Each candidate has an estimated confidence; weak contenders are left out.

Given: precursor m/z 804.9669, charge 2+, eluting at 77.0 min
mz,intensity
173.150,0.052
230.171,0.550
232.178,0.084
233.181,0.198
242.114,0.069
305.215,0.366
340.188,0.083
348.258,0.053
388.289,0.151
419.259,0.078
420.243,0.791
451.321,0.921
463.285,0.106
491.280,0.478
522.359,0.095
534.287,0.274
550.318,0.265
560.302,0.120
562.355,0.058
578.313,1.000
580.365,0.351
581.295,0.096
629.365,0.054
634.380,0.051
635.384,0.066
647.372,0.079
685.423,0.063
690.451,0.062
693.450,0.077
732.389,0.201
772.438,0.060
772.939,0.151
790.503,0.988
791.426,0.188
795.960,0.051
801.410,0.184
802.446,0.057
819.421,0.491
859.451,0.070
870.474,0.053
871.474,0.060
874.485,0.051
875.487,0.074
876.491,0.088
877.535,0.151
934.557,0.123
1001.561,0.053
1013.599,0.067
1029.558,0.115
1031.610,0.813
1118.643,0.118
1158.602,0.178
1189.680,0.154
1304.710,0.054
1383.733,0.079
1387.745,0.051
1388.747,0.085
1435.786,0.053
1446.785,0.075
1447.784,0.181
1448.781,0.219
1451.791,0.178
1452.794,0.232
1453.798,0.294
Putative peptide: (+304.21)-DASPGSPLEK(+304.21) (90%)
Modified residues: a TMTpro tag on the N-terminus and a TMTpro tag on K10 | Formula: C58[13C]14H119N13[15N]4O23 | Calculated mass: 1607.9016 Da | Bond coverage: 9 of 9 | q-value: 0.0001 | From protein: Hydroxymethylglutaryl-CoA synthase, mitochondrial (Hmgcs2, P54869) | Protein positions: 428-437 | Species: Mus musculus
Fragment matches:
mz,ion
242.11,internal-SPG
305.22,intact tag
340.19,internal-PLE
420.24,b1
451.32,y1
463.29,a2
491.28,b2
550.32,a3
560.30,b3-H2O
562.36,y2-H2O
578.31,b3
580.37,y2
581.30,internal-PGSPLE
693.45,y3
732.39,b5
790.50,y4
791.43,a6
795.96,precursor-H2O++
801.41,b6-H2O
819.42,b6
877.54,y5
934.56,y6
1001.56,a8
1013.60,y7-H2O
1029.56,b8
1031.61,y7
1118.64,y8
1158.60,b9
1189.68,y9

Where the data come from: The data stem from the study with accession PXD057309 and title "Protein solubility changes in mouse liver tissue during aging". The sample was obtained from Mus musculus. Liver fractions run on short gels, in-gel trypsin digestion, TMT 18-plex labelling, pooled, basic pH reverse-phase offline fractionation, nano C18 acidic LC-MS/MS (90 min) in data-dependent HCD mode. Recorded for this sample: run type: fraction series; material: liver; fraction: 31. Enzyme used for proteolysis: trypsin. Data were collected with HCD fragmentation on Orbitrap Exploris 480.